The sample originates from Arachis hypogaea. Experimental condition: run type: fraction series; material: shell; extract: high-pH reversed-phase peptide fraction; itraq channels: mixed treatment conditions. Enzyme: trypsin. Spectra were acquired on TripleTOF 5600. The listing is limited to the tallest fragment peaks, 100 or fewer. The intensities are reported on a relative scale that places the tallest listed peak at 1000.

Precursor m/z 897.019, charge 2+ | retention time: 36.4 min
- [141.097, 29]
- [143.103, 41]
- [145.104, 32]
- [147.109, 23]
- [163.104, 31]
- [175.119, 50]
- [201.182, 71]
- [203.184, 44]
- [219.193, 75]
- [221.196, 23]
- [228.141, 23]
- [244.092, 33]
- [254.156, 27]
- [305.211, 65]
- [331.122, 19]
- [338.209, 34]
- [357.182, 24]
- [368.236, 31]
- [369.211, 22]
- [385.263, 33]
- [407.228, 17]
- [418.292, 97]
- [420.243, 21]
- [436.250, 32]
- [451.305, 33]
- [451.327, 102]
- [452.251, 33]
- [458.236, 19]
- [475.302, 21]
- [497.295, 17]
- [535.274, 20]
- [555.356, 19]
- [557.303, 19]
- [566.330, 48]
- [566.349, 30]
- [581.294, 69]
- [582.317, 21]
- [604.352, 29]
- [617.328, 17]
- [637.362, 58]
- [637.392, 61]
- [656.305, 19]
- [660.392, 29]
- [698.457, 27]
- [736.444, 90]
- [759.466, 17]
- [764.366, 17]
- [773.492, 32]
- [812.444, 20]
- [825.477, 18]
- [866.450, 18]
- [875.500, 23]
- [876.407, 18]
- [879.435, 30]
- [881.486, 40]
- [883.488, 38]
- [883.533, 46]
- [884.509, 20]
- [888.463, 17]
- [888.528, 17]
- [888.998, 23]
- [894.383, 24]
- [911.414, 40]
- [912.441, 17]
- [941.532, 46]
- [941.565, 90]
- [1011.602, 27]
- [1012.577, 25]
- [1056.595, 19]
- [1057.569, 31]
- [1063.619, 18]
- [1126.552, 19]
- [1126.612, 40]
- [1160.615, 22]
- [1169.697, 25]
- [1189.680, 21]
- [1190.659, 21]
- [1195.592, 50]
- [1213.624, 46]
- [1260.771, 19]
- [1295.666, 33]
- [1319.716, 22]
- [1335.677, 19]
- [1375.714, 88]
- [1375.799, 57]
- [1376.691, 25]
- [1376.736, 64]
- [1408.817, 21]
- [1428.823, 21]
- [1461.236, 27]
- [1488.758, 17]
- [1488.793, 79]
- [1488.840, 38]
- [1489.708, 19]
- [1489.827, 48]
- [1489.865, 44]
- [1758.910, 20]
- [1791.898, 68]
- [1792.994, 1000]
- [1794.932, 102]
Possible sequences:
* (+304.21)-LGETFNETVIPLR (0.90)
Mods: an iTRAQ 8-plex tag on the N-terminus
Calculated mass: 1792.0038 Da
Backbone bonds with an ion: 7 of 12
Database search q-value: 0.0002
Neutral mass: 1792.023 Da
Peak assignments:
m/z 175.119: y1
m/z 385.263: y3
m/z 698.457: y6
m/z 941.532: y8
m/z 1189.680: y10
m/z 1375.714: y12
m/z 418.292: b1
m/z 604.352: b3
m/z 1295.666: b9
m/z 368.236: y3-NH3
m/z 1488.793: b11-NH3
m/z 1792.994: precursor
m/z 305.211: intact tag